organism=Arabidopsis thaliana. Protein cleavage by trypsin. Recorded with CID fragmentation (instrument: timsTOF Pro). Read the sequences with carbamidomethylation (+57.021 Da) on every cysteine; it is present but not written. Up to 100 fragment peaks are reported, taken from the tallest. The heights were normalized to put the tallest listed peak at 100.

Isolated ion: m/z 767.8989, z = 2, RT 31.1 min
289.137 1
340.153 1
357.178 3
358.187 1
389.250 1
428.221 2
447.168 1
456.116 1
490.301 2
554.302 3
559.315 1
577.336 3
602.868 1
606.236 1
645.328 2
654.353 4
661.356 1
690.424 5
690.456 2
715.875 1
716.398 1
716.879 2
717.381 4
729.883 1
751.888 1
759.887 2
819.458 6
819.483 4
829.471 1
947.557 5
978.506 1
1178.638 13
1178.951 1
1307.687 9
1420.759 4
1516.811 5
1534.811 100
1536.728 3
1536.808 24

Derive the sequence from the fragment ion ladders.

With m/z 767.8989 and charge 2+, the precursor has a neutral mass of 1533.783 Da.

With water plus a proton (19.018) as the starting point, the y ladder from the C-terminus reads:
y(n) 389.250: +370.232 = a stretch that the mass alone does not identify
y(n) 490.301: +101.051 = T
y(n) 577.336: +87.035 = S
y(n) 690.424: +113.088 = L/I
y(n) 819.458: +129.034 = E
y(n) 947.557: +128.099 = K
y(n) 1178.638: +231.081 = maybe A + C(+57.02); order not shown
y(n) 1307.687: +129.049 = E
y(n) 1420.759: +113.072 = L/I
MH+ - last y ion: 114.03 = N

The b series goes from the N-terminus, and its starting value is a proton (1.007):
b(n) 357.178: +356.171 = a stretch that the mass alone does not identify
b(n) 428.221: +71.043 = A

b 428.221 plus y 947.557 differs from the neutral mass plus two protons by 160.02 = C(+57.02)

From these steps alone: NLEACKELST(370.232 Da). L is written for L/I.

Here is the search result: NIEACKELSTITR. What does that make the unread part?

- ITR: calculated 370.233, observed 370.232
The whole peptide comes to 1533.782 Da, against 1533.783 measured.

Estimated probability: 99%
Assigned peaks:
- 340.153: b3-NH3
- 357.178: b3
- 389.250: y3
- 428.221: b4
- 490.301: y4
- 554.302: y9++
- 559.315: y5-H2O
- 577.336: y5
- 645.328: y11-H2O++
- 654.353: y11++
- 690.424: y6
- 819.458: y7
- 947.557: y8
- 1178.638: y10
- 1307.687: y11
- 1420.759: y12
- 1534.811: parent